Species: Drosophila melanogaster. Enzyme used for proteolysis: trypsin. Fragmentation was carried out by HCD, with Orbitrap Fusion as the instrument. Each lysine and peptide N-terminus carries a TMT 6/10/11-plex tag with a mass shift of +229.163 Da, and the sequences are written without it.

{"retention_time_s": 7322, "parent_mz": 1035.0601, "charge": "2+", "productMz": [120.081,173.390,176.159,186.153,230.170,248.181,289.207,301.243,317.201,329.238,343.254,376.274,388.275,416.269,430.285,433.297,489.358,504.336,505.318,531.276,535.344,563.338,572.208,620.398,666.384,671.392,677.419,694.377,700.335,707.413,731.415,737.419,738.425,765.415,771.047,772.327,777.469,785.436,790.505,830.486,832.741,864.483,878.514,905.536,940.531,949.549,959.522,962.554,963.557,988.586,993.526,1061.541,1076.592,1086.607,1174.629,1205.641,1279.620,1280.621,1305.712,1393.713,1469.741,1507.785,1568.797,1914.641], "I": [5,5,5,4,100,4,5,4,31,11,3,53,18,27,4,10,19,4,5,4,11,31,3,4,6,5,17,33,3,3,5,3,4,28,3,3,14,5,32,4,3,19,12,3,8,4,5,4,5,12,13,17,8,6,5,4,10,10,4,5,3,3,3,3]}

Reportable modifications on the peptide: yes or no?
No modifications to list.

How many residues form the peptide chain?
15 residues in total.

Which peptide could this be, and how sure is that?
SVFMAVENGDLGMLK
P(correct): 0.99

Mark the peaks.
tag ion 230.170; y1 376.274; b4 694.377; y5 790.505; b1 317.201; b3 563.338; b5 765.415; b2 416.269; b6 864.483; y2 489.358; a2 388.275; y4 677.419; b7 993.526; a3 535.344; b10 isotope 1280.621; b10 1279.620; y8 1076.592; a4 666.384; immonium F 120.081; a1 289.207; y3 620.398; y9 1205.641; y7 962.554; a5 737.419; y6 905.536

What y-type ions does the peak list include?
y1, y2, y3, y4, y5, y6, y7, y8 and y9.